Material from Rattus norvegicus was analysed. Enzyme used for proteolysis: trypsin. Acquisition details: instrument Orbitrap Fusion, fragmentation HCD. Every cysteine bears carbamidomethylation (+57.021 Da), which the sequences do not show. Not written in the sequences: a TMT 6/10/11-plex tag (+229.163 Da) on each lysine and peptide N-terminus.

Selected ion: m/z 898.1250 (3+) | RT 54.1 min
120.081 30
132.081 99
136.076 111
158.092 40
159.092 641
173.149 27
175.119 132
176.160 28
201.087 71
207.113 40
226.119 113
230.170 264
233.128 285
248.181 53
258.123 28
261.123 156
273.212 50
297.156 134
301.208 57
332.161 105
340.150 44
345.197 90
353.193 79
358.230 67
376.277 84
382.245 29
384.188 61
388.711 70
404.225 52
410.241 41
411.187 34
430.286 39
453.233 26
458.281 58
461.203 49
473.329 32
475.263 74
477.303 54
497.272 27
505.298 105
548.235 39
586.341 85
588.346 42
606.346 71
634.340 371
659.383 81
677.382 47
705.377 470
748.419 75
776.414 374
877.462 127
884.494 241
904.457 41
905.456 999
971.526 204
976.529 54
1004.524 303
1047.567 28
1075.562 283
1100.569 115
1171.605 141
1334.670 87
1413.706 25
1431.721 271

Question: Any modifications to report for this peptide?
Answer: No modifications to list.

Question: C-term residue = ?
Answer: Arginine (R)

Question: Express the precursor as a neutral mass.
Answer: First m/z − 1.00728, then × 3: 2691.353 Da.

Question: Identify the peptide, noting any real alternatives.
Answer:
1) AGFEAAEVAWPYAESPQALASAAR (almost certain)

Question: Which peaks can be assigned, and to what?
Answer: immonium F (120.081), immonium Y (136.076), y1-NH3 (158.092), immonium W (159.092), y1 (175.119), internal-EA (201.087), internal-PQ (226.119), intact tag (230.170), internal-PY-CO (233.128), internal-AW (258.123), internal-PY (261.123), a1 (273.212), internal-PQA (297.156), b1 (301.208), internal-PYA (332.161), b2 (358.230), internal-SPQA (384.188), y4 (404.225), internal-PQAL (410.241), internal-PYAE (461.203), y5 (475.263), a3 (477.303), b3 (505.298), internal-PYAES (548.235), y6 (588.346), a4 (606.346), b4 (634.340), y7 (659.383), a5 (677.382), b5 (705.377), a6 (748.419), b6 (776.414), a7 (877.462), y9 (884.494), b7 (905.456), y10 (971.526), a8 (976.529), b8 (1004.524), a9 (1047.567), b9 (1075.562), y11 (1100.569), y12 (1171.605), y13 (1334.670), y14-H2O (1413.706), y14 (1431.721)

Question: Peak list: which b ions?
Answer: b1, b2, b3, b4, b5, b6, b7, b8 and b9.